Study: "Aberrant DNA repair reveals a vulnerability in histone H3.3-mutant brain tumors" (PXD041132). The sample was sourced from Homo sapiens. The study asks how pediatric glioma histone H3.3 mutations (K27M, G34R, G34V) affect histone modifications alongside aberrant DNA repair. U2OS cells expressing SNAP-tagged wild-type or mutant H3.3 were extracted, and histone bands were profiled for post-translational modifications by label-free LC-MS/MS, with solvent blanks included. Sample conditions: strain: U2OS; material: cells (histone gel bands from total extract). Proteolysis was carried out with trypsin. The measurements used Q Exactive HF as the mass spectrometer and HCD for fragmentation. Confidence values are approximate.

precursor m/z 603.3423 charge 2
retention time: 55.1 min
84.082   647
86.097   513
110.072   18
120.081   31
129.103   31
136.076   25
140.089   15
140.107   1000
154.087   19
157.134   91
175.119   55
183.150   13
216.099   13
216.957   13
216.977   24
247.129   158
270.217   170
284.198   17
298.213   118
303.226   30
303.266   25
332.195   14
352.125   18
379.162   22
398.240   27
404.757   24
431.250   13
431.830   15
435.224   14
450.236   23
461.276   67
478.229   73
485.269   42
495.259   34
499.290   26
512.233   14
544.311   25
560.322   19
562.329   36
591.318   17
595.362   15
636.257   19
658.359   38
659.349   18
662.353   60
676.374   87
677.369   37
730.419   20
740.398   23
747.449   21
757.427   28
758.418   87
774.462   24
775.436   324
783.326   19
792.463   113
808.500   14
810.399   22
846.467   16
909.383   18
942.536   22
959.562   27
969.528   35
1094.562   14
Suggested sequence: K(prop)IYTNVK(prop)ID 0.75; else (prop)-KIYTNVK(prop)ID 0.10
Species: Homo sapiens
Fragment annotation for the first candidate: 247.129 = y_2 | 431.250 = y_3 | 298.213 = b_2 | 461.276 = b_3 | 562.329 = b_4 | 676.374 = b_5 | 775.436 = b_6 | 959.562 = b_7 | 544.311 = b_4-H2O | 658.359 = b_5-H2O | 659.349 = b_5-NH3 | 757.427 = b_6-H2O | 758.418 = b_6-NH3 | 942.536 = b_7-NH3 | 157.134 = a_1 | 270.217 = a_2 | 379.162 = YTN internal | 398.240 = NVK(prop) internal | 478.229 = YTNV internal | 499.290 = TNVK(prop) internal | 86.097 = immonium L/I | 136.076 = immonium Y